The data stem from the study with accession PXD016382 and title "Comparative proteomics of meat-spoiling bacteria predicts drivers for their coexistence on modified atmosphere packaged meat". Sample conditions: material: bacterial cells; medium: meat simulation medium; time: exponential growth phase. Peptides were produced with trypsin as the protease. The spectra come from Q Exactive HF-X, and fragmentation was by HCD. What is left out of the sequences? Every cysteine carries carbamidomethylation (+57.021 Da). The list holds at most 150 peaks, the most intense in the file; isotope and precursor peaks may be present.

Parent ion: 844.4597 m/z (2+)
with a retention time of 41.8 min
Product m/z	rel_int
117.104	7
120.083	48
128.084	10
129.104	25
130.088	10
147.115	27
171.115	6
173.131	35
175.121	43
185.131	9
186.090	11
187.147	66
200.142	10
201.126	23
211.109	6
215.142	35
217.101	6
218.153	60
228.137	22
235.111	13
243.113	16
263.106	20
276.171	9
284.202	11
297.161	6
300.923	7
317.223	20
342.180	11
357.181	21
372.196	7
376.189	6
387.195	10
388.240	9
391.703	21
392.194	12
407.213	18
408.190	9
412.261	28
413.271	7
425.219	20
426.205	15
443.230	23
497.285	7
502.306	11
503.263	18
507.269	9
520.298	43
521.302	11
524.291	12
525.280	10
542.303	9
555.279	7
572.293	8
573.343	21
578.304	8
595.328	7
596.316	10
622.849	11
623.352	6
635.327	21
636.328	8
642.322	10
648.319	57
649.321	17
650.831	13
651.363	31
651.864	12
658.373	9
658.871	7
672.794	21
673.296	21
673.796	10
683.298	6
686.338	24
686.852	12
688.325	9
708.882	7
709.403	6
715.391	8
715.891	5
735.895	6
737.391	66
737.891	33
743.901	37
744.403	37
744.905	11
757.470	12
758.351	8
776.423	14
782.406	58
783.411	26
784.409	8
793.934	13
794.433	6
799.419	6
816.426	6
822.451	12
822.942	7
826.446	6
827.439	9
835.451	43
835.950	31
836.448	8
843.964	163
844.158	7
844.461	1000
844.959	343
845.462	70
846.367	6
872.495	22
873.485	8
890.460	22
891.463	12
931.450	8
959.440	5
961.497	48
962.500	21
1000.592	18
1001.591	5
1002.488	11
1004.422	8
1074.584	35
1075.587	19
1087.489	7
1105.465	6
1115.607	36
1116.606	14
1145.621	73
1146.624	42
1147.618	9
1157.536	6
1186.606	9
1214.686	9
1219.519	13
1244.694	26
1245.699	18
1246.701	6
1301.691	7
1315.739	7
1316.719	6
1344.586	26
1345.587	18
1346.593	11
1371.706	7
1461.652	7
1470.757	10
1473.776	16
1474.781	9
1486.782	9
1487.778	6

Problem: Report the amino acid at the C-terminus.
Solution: Residue: lysine (K).

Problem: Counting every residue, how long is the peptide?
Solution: Residue count: 17.

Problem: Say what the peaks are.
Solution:
129.10: y1-18
130.09: y1-17
147.12: y1
187.15: a2
200.14: y2-18
201.13: y2-17
215.14: b2
218.15: y2
317.22: y3
387.20: b4
502.31: y5
555.28: b6-18
573.34: y6
642.32: b13-17^2
650.83: b13^2
651.36: y13^2
651.86: y13^2 isotope
688.33: b7
708.88: y14^2
737.39: y15^2
737.89: y15^2 isotope
757.47: y8
793.93: y16^2
794.43: y16^2 isotope
816.43: b8
835.45: p-18^2
835.95: p-18^2 isotope
836.45: p-18^2 2nd isotope
844.46: p^2
844.96: p^2 isotope
845.46: p^2 2nd isotope
872.50: y9
931.45: b9
1000.59: y10
1001.59: y10 isotope
1002.49: b10
1186.61: b12
1214.69: y12
1470.76: b15
1473.78: y15
1474.78: y15 isotope

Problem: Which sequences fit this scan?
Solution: TIGDSVDKDAIANAVAK
Confidence: near certain

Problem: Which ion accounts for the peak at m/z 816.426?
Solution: The ion observed at m/z 816.426 is b8. It represents the first 8 residues (TIGDSVDK), charge 1+.